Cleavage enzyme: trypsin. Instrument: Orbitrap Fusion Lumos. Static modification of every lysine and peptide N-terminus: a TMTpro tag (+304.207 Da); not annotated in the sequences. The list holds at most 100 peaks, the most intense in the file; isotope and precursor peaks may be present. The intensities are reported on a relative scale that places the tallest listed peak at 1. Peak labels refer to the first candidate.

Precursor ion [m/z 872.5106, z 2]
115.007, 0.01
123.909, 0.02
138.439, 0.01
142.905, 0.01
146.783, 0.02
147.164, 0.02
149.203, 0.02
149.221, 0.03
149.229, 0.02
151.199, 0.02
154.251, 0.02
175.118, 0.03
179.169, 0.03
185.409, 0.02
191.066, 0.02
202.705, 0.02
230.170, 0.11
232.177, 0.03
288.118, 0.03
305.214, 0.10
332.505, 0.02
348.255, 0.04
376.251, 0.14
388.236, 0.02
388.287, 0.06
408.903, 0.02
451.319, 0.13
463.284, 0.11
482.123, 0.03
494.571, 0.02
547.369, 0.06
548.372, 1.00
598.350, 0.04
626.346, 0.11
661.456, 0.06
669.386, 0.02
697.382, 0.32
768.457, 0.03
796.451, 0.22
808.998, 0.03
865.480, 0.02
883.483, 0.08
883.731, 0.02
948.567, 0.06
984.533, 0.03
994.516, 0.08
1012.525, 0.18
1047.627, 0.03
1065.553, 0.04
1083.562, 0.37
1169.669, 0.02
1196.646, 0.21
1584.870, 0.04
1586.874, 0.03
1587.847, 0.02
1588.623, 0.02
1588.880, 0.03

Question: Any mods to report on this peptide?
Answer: Negative.

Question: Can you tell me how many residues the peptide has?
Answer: Length: 11 residues.

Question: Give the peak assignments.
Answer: 288.12 (internal SEA) | 305.21 (cleaved tag) | 348.26 (a1) | 376.25 (b1) | 451.32 (y1) | 463.28 (b2) | 548.37 (y2) | 598.35 (a3) | 626.35 (b3) | 661.46 (y3) | 669.39 (a4) | 697.38 (b4) | 768.46 (a5) | 796.45 (b5) | 865.48 (b6-H2O) | 883.48 (b6) | 948.57 (y6) | 984.53 (a7) | 994.52 (b7-H2O) | 1012.53 (b7) | 1047.63 (y7) | 1065.55 (b8-H2O) | 1083.56 (b8) | 1196.65 (b9)

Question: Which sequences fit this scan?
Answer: ASYAVSEAIPK, 0.99

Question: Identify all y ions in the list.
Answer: y1, y2, y3, y6 and y7.

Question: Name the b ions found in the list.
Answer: b1, b2, b3, b4, b5, b6, b7, b8 and b9.